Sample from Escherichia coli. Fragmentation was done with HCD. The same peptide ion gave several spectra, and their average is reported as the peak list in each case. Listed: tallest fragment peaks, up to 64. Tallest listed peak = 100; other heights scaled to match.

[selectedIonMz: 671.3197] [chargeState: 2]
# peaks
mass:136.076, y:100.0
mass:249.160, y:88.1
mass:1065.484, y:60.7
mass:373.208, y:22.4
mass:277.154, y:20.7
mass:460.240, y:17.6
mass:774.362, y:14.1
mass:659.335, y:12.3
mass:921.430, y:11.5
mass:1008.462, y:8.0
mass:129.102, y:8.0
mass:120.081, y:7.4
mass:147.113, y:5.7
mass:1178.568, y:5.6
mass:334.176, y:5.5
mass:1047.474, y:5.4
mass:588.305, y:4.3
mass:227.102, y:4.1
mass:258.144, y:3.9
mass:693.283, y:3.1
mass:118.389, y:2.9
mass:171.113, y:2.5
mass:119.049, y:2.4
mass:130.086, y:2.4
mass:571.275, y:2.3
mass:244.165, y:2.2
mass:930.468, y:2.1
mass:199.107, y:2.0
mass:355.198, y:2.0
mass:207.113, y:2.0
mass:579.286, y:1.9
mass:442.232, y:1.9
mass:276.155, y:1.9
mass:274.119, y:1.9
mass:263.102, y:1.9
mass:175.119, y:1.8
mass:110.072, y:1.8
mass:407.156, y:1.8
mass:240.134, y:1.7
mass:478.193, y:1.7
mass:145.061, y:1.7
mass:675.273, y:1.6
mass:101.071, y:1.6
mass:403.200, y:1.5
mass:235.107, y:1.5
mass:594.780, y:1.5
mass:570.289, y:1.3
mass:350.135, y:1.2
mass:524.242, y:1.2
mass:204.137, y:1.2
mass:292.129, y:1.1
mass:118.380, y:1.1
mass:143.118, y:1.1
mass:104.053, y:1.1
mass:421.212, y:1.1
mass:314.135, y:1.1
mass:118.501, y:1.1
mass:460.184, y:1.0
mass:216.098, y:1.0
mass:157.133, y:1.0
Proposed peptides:
1. YLGSFDAQSPEK | 99%
Modifications: none; Molecular formula: C60H88N14O21; Calculated monoisotopic mass: 1340.6248 Da; Share of listed intensity explained: 93%; Cleavages seen: 10 of 11; Organism: Escherichia coli
Ions assigned: imm. Y at 136.076, a2 at 249.160, y10 at 1065.484, y3 at 373.208, b2 at 277.154, y4 at 460.240, y7 at 774.362, y6 at 659.335, y8 at 921.430, y9 at 1008.462, y1-H2O at 129.102, imm. F at 120.081, y1 at 147.113, y11 at 1178.568, b3 at 334.176, y10-H2O at 1047.474, internal-PE at 227.102, y2-H2O at 258.144, internal-LG at 171.113, y1-NH3 at 130.086, y5-NH3 at 571.275, internal-PE-CO at 199.107, y3-H2O at 355.198, internal-SF-CO at 207.113, y4-H2O at 442.232, y2 at 276.155, internal-GSF-H2O at 274.119, internal-FD at 263.102, internal-GSFD at 407.156, internal-GS at 145.061, imm. Q at 101.071, b4-H2O at 403.200, internal-SF at 235.107, y5-H2O at 570.289, internal-SFD at 350.135, y10-H2O(2+) at 524.242, internal-GSF at 292.129, internal-LG-CO at 143.118, b4 at 421.212, internal-SPE at 314.135, internal-QS at 216.098